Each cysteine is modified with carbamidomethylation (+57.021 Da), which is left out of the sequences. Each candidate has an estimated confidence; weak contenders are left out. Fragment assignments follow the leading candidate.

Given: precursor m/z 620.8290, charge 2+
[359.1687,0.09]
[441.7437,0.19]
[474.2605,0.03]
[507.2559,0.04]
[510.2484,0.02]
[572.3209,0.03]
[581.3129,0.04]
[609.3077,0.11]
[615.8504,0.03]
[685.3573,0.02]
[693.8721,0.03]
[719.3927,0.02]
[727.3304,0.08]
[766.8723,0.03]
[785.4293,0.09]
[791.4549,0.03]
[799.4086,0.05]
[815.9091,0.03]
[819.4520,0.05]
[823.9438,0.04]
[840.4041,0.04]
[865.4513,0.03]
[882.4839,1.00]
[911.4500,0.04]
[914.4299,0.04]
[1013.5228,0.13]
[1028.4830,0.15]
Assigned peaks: [(572.3209, "y5"), (785.4293, "y8"), (882.4839, "y9"), (441.7437, "y9++"), (1013.5228, "y10"), (865.4513, "y9-NH3")]
Peptide matches:
1. NLMPGGVNSPVR | strong
Mods: none
Calculated monoisotopic mass: 1239.6394 Da
Mass error: +3.3 ppm
Intensity explained: 59%
Measured neutral mass: 1239.643 Da

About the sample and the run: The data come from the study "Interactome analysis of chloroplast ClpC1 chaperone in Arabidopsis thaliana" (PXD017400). The specimen is from Arabidopsis thaliana. Conditions of this sample: material: rosette leaf, StrepTactin affinity eluate. The protease here was trypsin. The instrument was Q Exactive.